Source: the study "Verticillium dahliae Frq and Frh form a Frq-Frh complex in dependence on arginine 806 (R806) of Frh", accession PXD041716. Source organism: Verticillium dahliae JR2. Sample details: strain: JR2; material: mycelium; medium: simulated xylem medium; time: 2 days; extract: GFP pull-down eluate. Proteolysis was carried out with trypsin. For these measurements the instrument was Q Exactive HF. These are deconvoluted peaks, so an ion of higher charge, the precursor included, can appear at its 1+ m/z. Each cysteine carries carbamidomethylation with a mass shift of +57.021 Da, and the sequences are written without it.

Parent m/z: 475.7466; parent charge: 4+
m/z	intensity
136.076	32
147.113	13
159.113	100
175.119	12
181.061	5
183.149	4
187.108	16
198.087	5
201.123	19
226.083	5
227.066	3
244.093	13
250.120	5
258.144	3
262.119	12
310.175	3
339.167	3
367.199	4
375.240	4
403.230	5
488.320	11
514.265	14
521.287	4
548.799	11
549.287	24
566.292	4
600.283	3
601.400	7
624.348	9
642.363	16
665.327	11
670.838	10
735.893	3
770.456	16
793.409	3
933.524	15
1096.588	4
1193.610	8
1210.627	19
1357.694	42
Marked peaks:
* 147.113 = y1 +K
* 310.175 = y2 +Y
* 367.199 = y3 +G
* 514.265 = y4 +F
* 642.363 = y5 +K
* 770.456 = y6 +K
* 933.524 = y7 +Y
* 1096.588 = y8 +Y
* 548.799 = y8(2+)
* 1210.627 = y9 +N
* 1357.694 = y10 +F
* 735.893 = y11(2+) +I
* 793.409 = y12(2+) +D
* 187.108 = b2 +SV
* 1193.610 = y9-NH3
* 670.838 = y10-NH3(2+)
* 159.113 = a2
* 244.093 = QD internal
* 262.119 = FN internal
* 136.076 = Y immonium
Peptide: SVQDIFNYYKKFGYK, probability 99%
Elemental formula: C92H130N20O24
Monoisotopic mass: 1898.9567 Da
Precursor error: +0.3 ppm
Matched intensity: 71%
Bond coverage: 13 of 14
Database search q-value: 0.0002
Measured neutral mass: 1898.957 Da
Residues the ladder does not order: S1-V2